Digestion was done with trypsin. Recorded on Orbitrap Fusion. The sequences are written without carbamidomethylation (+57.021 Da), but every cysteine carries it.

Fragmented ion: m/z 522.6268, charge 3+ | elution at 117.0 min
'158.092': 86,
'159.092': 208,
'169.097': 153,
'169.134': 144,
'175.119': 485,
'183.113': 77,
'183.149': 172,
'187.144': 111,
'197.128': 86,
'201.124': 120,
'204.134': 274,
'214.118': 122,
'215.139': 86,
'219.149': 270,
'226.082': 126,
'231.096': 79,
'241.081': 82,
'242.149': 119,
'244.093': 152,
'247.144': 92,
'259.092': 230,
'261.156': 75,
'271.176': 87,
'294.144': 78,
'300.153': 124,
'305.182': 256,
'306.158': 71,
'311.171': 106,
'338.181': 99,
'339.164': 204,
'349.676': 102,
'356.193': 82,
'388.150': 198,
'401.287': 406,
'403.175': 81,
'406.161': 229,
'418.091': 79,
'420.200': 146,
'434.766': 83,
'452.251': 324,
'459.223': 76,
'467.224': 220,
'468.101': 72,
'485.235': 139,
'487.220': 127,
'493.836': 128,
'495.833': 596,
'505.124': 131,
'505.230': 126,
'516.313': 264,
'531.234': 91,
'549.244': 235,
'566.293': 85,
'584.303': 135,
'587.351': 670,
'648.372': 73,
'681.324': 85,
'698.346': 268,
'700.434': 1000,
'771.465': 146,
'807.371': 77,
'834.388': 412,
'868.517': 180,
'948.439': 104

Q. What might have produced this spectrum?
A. ENLQVNPALADLLR
How sure: 0.99

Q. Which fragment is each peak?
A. 175.119 [y1+]; 401.287 [y3+]; 516.313 [y4+]; 587.351 [y5+]; 700.434 [y6+]; 771.465 [y7+]; 868.517 [y8+]; 434.766 [y8++]; 244.093 [b2+]; 485.235 [b4+]; 584.303 [b5+]; 698.346 [b6+]; 158.092 [y1-NH3+]; 271.176 [y2-NH3+]; 226.082 [b2-H2O+]; 339.164 [b3-H2O+]; 467.224 [b4-H2O+]; 566.293 [b5-H2O+]; 681.324 [b6-NH3+]; 169.097 [PA internal]; 214.118 [VN internal]; 242.149 [LQ internal]; 300.153 [LAD internal]; 311.171 [VNP internal]; 356.193 [NLQ internal]

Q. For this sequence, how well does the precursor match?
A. The theoretical value, m/z 522.6264, yields a relative error of +0.8 ppm.

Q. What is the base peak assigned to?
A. The ion y6+ accounts for m/z 700.434: the last 6 residues (LADLLR), charge 1+.